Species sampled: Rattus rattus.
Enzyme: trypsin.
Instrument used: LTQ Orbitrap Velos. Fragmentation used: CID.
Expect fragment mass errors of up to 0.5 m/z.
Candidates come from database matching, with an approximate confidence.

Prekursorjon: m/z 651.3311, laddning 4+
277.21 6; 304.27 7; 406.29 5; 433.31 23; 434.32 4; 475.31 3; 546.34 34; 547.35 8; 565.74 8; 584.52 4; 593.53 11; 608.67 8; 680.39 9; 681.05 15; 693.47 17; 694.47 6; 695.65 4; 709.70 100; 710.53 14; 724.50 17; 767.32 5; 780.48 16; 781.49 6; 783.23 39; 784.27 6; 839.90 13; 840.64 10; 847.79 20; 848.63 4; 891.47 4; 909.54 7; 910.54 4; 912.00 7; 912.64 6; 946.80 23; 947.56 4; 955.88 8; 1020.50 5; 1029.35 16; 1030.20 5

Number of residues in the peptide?
The peptide has 19 residues.

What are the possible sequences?
#1 (itraq8)-QLPFRGDEGIFEESFIEER - confident, 99%

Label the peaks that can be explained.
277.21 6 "n/a"; 304.27 7 "y2"; 406.29 5 "n/a"; 433.31 23 "y3"; 434.32 4 "y3+i"; 475.31 3 "n/a"; 546.34 34 "y4"; 547.35 8 "y4+i"; 565.74 8 "n/a"; 584.52 4 "y9-H2O(2+)"; 593.53 11 "y9(2+)"; 608.67 8 "n/a"; 680.39 9 "n/a"; 681.05 15 "n/a"; 693.47 17 "y5"; 694.47 6 "y5+i"; 695.65 4 "n/a"; 709.70 100 "b10(2+)"; 710.53 14 "n/a"; 724.50 17 "y18(3+)"; 767.32 5 "n/a"; 780.48 16 "y6"; 781.49 6 "y6+i"; 783.23 39 "b11(2+)"; 784.27 6 "n/a"; 839.90 13 "n/a"; 840.64 10 "n/a"; 847.79 20 "b12(2+)"; 848.63 4 "n/a"; 891.47 4 "y7-H2O"; 909.54 7 "y7"; 910.54 4 "y7+i"; 912.00 7 "b13(2+)"; 912.64 6 "n/a"; 946.80 23 "b5 or b14-H2O(2+)"; 947.56 4 "n/a"; 955.88 8 "b14(2+)"; 1020.50 5 "n/a"; 1029.35 16 "b15(2+) or y17(2+)"; 1030.20 5 "n/a"

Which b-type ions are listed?
b10, b11, b12, b13 and b14.